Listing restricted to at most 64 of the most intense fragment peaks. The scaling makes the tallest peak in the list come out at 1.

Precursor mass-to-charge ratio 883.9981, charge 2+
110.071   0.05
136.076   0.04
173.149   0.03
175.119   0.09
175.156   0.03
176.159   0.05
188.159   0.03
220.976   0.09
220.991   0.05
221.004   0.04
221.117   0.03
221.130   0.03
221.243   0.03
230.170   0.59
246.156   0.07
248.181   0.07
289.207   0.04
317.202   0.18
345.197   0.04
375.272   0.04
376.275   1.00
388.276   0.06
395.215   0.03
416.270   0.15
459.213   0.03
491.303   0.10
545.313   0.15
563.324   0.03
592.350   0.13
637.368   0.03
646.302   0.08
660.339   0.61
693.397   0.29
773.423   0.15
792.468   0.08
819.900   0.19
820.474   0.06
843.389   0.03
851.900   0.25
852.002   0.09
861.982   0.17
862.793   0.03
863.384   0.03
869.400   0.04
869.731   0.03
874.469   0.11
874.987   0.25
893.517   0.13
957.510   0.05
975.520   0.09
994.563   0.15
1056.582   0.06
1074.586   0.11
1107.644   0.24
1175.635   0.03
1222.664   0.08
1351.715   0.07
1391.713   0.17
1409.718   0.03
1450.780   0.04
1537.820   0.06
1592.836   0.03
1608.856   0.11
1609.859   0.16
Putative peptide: [+229.1629]-SVEDLTTVTTDK[+229.1629]
Estimated probability: 0.99
Close rivals: none
Elemental formula: C70[13C]8H133N15[15N]2O28
Error: +5.7 ppm
Explained intensity: 69%
Cleavages seen: 11 of 11
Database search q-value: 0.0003
Organism: Oceanidesulfovibrio marinus
Measured neutral mass: 1765.982 Da
Order not fixed by the main ion series: none
Explained peaks:
110.071   0.05 n/a
136.076   0.04 n/a
173.149   0.03 n/a
175.119   0.09 n/a
175.156   0.03 n/a
176.159   0.05 n/a
188.159   0.03 n/a
220.976   0.09 n/a
220.991   0.05 n/a
221.004   0.04 n/a
221.117   0.03 n/a
221.130   0.03 n/a
221.243   0.03 n/a
230.170   0.59 intact tag
246.156   0.07 n/a
248.181   0.07 n/a
289.207   0.04 a1
317.202   0.18 b1
345.197   0.04 n/a
375.272   0.04 n/a
376.275   1.00 y1
388.276   0.06 a2
395.215   0.03 n/a
416.270   0.15 b2
459.213   0.03 n/a
491.303   0.10 y2
545.313   0.15 b3
563.324   0.03 n/a
592.350   0.13 y3
637.368   0.03 n/a
646.302   0.08 n/a
660.339   0.61 b4
693.397   0.29 y4
773.423   0.15 b5
792.468   0.08 y5
819.900   0.19 n/a
820.474   0.06 n/a
843.389   0.03 n/a
851.900   0.25 n/a
852.002   0.09 n/a
861.982   0.17 n/a
862.793   0.03 n/a
863.384   0.03 n/a
869.400   0.04 n/a
869.731   0.03 n/a
874.469   0.11 b6
874.987   0.25 precursor-H2O++
893.517   0.13 y6
957.510   0.05 b7-H2O
975.520   0.09 b7
994.563   0.15 y7
1056.582   0.06 b8-H2O
1074.586   0.11 b8
1107.644   0.24 y8
1175.635   0.03 b9
1222.664   0.08 y9
1351.715   0.07 y10
1391.713   0.17 b11
1409.718   0.03 n/a
1450.780   0.04 y11
1537.820   0.06 n/a
1592.836   0.03 n/a
1608.856   0.11 n/a
1609.859   0.16 n/a

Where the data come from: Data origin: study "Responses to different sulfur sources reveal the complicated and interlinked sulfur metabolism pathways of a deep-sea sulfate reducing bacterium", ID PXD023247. Organism of origin: Oceanidesulfovibrio marinus. The sample: run type: fraction series; strain: CS1; material: cells. Proteins were cut into peptides with trypsin. Spectra were recorded on Q Exactive Plus using HCD fragmentation.